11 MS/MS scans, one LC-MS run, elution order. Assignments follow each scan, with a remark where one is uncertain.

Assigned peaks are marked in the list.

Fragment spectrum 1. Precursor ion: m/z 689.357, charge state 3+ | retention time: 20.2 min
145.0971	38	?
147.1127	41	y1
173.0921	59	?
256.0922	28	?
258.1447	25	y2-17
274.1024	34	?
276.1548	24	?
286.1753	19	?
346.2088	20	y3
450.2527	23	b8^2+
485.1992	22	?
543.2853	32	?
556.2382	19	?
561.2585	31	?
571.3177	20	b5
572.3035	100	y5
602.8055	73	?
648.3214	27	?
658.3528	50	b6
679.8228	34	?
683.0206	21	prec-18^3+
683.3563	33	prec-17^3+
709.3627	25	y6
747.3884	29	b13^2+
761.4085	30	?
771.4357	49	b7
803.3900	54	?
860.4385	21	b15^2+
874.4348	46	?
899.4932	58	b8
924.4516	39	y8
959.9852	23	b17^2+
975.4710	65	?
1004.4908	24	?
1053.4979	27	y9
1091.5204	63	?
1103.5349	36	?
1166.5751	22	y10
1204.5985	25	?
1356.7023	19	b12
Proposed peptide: IRTEASIQLESQHPEAQK selected as M+1 (fairly confident, 90%)
Backbone bonds with an ion: 10 of 17; Protein: Titin (PSYICH_LOCUS13344, A0A9P0D1M7)

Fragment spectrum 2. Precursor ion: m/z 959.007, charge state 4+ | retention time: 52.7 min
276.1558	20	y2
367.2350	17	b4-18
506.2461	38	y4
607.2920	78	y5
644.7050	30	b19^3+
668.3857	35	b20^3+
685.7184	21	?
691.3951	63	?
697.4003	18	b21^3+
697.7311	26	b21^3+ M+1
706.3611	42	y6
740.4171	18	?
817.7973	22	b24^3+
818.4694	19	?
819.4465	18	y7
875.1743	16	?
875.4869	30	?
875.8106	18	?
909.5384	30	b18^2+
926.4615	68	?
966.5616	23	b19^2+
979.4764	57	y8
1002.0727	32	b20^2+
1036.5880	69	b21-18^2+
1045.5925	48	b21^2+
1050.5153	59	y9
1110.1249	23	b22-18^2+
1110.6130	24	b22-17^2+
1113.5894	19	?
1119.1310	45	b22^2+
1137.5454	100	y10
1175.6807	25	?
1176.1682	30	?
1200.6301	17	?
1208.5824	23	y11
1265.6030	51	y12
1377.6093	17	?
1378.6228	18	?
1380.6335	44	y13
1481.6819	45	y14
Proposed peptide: LASLKPAFIKPHGTITAANASFLTDGASAC[+57.0215]IVTTEEK selected as M+2 (fairly confident, 90%)
Backbone bonds with an ion: 17 of 36; Protein: acetyl-CoA C-acyltransferase (PSYICH_LOCUS14316, A0A9P0DD85)

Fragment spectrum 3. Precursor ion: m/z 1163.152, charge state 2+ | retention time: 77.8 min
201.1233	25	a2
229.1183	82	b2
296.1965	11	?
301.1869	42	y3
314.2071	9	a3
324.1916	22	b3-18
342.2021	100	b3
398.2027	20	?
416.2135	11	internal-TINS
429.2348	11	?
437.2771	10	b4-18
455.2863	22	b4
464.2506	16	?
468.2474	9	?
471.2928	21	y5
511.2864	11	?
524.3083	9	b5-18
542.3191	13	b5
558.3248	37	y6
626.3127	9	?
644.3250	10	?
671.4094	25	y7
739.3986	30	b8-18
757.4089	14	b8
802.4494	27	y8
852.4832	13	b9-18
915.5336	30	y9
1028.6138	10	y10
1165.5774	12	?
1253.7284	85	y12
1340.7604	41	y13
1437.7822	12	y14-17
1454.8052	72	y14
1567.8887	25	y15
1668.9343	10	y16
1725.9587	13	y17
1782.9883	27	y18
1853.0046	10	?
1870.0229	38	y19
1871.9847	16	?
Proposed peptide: EVIISGGTINSPQILMLSGIGPK selected as M+1 (confident, 99%)
Backbone bonds with an ion: 17 of 22; Protein: Glucose-methanol-choline oxidoreductase N-terminal domain-containing protein (PSYICH_LOCUS9199, A0A9P0CQW4)

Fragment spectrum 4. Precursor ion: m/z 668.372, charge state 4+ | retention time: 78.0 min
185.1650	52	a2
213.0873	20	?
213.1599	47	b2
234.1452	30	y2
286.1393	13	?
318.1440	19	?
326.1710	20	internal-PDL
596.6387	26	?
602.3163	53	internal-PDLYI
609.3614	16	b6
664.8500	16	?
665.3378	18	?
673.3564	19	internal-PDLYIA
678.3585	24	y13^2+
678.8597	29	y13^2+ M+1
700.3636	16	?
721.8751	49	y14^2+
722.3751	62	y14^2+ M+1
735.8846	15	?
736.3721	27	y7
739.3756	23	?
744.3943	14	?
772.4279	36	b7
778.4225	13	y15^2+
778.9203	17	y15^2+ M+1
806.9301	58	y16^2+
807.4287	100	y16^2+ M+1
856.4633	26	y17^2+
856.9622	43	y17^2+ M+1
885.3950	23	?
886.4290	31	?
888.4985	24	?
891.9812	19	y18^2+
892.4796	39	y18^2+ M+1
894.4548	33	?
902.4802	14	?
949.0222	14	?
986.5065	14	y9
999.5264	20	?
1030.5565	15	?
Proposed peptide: IVAPDLYIAVGISGAIQHLAGMKDSK selected as M+3 (confident, 99%)
Backbone bonds with an ion: 12 of 25; Protein: Electron transfer flavoprotein subunit alpha (PSYICH_LOCUS4205, A0A9P0CMN7)

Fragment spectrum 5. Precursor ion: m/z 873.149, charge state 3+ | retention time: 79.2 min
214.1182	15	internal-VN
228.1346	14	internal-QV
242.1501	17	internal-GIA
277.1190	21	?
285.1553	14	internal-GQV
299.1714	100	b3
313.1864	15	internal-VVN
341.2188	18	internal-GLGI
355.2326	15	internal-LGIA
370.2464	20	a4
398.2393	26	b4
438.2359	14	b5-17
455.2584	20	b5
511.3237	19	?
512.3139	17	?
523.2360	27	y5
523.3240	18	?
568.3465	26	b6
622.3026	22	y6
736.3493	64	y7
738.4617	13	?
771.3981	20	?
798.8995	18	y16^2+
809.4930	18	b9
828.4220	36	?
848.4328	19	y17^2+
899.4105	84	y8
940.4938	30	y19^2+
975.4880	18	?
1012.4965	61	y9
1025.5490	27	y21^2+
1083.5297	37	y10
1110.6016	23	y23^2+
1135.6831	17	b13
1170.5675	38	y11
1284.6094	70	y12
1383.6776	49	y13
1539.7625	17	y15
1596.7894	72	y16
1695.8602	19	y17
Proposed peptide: IGQVGLGIALVGGVVNSALYNVD[-18.0106]GGHR (leaning, 80%)

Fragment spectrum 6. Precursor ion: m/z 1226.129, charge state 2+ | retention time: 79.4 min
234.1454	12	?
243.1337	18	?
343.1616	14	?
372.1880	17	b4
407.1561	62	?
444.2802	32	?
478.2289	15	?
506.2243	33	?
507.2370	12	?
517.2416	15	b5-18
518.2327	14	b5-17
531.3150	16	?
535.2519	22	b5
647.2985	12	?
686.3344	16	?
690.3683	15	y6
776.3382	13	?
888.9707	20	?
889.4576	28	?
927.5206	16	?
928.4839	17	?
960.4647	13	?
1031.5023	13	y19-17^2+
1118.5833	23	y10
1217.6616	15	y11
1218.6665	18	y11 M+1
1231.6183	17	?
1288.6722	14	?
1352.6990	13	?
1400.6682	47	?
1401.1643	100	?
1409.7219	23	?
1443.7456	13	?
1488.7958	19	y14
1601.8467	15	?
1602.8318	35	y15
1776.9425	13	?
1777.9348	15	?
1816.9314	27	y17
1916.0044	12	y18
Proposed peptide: SVANYVDVNGN[+0.9840]VVTDLVEAEITK selected as M+1 (tentative, 60%); SVANYVDVN[+0.9840]GNVVTDLVEAEITK selected as M+1 (doubtful, 30%)
Protein: Signal peptidase complex subunit 2 (PSYICH_LOCUS289, A0A9P0CIQ9)

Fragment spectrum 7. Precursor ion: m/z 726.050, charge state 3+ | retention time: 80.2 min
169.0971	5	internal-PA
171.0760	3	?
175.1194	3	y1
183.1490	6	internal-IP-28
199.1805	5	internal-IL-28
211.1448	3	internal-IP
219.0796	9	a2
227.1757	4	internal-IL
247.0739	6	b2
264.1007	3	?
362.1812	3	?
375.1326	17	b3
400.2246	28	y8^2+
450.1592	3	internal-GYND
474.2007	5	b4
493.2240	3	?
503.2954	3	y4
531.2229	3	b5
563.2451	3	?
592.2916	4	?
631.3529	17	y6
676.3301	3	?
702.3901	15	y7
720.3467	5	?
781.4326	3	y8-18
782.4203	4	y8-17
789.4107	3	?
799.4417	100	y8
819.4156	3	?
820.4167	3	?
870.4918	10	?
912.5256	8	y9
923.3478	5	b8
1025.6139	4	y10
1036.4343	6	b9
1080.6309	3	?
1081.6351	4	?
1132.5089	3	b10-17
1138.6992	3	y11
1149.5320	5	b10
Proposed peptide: DMQVGYNDILLIPAGATNIR selected as M+2 (confident, 99%)
Backbone bonds with an ion: 13 of 19; Protein: Papilin (PSYICH_LOCUS11658, A0A9P0D704)

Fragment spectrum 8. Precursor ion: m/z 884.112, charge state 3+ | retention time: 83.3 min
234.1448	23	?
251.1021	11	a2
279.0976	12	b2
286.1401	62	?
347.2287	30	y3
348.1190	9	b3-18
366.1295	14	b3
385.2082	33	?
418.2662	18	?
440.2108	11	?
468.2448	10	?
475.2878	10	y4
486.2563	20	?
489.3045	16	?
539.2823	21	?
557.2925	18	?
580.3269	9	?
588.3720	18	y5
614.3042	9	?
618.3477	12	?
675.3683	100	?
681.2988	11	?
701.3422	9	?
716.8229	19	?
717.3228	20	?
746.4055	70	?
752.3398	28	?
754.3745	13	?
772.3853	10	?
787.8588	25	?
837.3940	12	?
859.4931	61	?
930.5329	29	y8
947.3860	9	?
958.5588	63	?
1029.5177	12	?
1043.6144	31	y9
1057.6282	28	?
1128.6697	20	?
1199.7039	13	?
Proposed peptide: YDSYIETTYQNNLLDNILQTVK selected as M+2 (fairly confident, 85%)
Backbone bonds with an ion: 7 of 21; Protein: von Willebrand factor A domain-containing protein 8 (PSYICH_LOCUS13391, A0A9P0GGN8)

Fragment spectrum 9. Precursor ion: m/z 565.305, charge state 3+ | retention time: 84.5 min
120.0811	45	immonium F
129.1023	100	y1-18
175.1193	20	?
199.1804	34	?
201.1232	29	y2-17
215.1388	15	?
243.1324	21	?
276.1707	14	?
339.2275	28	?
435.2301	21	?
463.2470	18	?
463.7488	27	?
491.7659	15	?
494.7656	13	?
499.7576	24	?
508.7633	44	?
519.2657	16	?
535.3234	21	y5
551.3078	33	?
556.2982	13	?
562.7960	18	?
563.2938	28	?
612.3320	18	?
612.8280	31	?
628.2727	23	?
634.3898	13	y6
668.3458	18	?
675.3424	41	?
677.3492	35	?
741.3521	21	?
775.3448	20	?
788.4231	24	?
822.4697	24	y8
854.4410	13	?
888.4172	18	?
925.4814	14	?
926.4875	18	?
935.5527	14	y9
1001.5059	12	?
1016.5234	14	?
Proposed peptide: GDMGGAAVVLSTVFGLAK selected as M+1 (tentative, 60%)

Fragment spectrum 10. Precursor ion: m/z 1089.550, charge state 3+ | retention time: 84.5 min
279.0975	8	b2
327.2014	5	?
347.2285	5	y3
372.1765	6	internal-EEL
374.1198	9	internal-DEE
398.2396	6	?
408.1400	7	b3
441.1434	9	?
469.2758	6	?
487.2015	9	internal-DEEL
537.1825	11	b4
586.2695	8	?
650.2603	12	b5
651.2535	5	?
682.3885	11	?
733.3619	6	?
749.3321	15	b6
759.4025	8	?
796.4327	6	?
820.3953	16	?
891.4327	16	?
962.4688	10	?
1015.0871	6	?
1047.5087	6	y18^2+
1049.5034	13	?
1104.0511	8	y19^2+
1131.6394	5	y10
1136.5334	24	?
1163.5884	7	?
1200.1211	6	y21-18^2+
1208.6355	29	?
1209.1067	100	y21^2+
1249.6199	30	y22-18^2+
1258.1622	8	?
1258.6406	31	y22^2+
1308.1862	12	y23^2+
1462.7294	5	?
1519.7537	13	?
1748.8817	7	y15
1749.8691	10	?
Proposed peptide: YDEELVVPIIEN[+0.9840]TPFEEDLRDSLAESIK selected as M+2 (fairly confident, 90%)
Backbone bonds with an ion: 11 of 27; Protein: Probable methylthioribulose-1-phosphate dehydratase (PSYICH_LOCUS96, A0A9P0CI87)

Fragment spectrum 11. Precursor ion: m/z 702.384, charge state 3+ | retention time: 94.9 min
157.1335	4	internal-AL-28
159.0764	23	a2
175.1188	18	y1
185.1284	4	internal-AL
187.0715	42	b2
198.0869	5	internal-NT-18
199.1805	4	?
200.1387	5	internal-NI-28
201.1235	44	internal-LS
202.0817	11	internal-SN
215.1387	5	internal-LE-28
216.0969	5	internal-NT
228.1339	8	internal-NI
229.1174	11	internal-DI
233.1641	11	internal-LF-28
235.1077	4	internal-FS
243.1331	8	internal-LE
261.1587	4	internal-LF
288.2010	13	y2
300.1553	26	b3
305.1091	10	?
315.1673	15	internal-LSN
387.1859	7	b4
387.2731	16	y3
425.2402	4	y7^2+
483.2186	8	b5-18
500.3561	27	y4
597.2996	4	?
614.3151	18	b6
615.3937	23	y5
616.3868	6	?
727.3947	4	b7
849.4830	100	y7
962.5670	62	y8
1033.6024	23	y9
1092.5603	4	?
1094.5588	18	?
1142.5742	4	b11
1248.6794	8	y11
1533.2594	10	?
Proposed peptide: DALSNILENTALFSDIVLR selected as M+1 (confident, 99%)
Backbone bonds with an ion: 14 of 18; Protein: Coiled-coil domain-containing protein 134 (PSYICH_LOCUS5874, A0A9P0CNS7)

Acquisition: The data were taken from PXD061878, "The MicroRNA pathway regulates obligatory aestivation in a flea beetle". The material is from Psylliodes chrysocephalus. Experimental condition: material: whole body, adult females (pool of 4). Digestion protease: trypsin. These are HCD spectra acquired on Q Exactive.